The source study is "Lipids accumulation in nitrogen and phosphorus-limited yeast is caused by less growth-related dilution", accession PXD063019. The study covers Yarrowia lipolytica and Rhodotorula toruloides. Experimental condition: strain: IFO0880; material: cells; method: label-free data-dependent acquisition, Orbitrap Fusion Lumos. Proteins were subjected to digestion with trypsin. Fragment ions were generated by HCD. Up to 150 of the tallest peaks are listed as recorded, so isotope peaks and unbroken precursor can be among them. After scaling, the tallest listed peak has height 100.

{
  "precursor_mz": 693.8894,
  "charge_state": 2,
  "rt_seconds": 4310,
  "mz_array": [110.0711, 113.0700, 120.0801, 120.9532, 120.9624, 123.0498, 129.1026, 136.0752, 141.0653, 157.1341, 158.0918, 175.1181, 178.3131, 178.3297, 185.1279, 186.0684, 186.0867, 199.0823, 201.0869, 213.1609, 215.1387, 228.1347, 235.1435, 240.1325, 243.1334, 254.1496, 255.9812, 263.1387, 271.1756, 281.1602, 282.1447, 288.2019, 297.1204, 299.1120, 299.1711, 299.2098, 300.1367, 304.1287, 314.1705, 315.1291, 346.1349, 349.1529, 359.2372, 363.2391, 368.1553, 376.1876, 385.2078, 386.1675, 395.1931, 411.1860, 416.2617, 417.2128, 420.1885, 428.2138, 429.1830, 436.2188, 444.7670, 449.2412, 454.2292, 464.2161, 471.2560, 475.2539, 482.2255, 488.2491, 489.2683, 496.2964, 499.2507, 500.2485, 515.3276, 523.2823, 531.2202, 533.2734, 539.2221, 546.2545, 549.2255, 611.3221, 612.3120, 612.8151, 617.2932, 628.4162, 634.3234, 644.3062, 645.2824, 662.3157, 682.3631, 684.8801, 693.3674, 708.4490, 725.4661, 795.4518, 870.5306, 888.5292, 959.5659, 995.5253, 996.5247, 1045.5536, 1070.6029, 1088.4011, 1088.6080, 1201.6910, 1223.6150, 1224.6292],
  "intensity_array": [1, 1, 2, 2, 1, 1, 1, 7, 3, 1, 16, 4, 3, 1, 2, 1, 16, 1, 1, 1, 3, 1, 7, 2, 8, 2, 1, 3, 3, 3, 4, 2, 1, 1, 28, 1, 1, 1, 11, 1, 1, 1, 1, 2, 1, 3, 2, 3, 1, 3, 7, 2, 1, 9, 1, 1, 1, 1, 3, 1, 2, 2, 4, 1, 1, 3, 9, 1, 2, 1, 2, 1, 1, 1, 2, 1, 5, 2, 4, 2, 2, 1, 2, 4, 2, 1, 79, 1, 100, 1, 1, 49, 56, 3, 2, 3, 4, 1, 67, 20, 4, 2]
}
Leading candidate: NALEAYPLVGAIR, almost certain
Modifications: none
Elemental formula: C63H103N17O18
Matched intensity: 71%
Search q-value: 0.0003
Protein: 3-hydroxyisobutyryl-CoA hydrolase (FGENESH: predicted gene_7.106, A0A0K3CH59)
Location: 274-286
Stretches of unproven order: N1-A2
Peak assignments:
| m/z | ion |
|---|---|
| 175.12 | y1 |
| 288.20 | y2 |
| 359.24 | y3 |
| 416.26 | y4 |
| 515.33 | y5 |
| 628.42 | y6 |
| 725.47 | y7 |
| 363.24 | y7++ |
| 888.53 | y8 |
| 444.77 | y8++ |
| 959.57 | y9 |
| 1088.61 | y10 |
| 1201.69 | y11 |
| 186.09 | b2 |
| 299.17 | b3 |
| 428.21 | b4 |
| 499.25 | b5 |
| 662.32 | b6 |
| 1070.60 | y10-H2O |
| 281.16 | b3-H2O |
| 282.14 | b3-NH3 |
| 411.19 | b4-NH3 |
| 482.23 | b5-NH3 |
| 644.31 | b6-H2O |
| 645.28 | b6-NH3 |
| 158.09 | a2 |
| 271.18 | a3 |
| 471.26 | a5 |
| 634.32 | a6 |
| 684.88 | prec-H2O++ |
| 157.13 | int. AL-CO |
| 185.13 | int. AL |
| 201.09 | int. EA |
| 213.16 | int. LV |
| 215.14 | int. LE-CO |
| 228.13 | int. VGA |
| 243.13 | int. LE |
| 314.17 | int. ALE |
| 385.21 | int. ALEA |
| 136.08 | immonium Y |
Probably co-isolated: VYVGETHNPSFAGGMPMAELADHIAR [z=4] - b2 263.14, y4 496.30, y5 611.32, y6 682.36, y7 795.45, y9 995.53, y11 1223.62